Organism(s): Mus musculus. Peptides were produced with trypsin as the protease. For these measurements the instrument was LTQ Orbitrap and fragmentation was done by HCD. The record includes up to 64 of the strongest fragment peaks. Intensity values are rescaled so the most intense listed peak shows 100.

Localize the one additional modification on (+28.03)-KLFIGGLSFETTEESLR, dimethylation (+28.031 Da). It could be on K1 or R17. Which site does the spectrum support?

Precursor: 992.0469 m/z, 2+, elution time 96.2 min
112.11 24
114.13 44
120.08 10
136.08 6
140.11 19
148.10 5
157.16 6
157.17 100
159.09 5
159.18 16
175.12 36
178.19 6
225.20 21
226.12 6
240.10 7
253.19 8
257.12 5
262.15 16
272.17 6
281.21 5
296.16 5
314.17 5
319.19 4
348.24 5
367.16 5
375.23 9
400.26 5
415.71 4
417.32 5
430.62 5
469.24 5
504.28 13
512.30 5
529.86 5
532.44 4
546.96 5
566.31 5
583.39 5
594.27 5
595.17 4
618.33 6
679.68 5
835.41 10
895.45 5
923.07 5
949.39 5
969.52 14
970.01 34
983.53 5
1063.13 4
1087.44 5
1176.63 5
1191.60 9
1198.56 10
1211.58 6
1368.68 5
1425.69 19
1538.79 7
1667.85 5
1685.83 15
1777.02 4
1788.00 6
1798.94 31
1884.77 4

y1 at 175.12, y13 at 1425.69 and y16 at 1798.94: consistent with K1, not with R17. The modification is assigned to K1: (+28.03)-K(+28.03)LFIGGLSFETTEESLR.

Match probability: 90%
Peak assignments: imm F at 120.08; a1 at 157.17; y1 at 175.12; y3 at 375.23; a3 at 417.32; y4 at 504.28; y7 at 835.41; parent-NH3²⁺ at 983.53; y10 at 1198.56; y12 at 1368.68; y13 at 1425.69; y14 at 1538.79; y15-H2O at 1667.85; y15 at 1685.83; y16 at 1798.94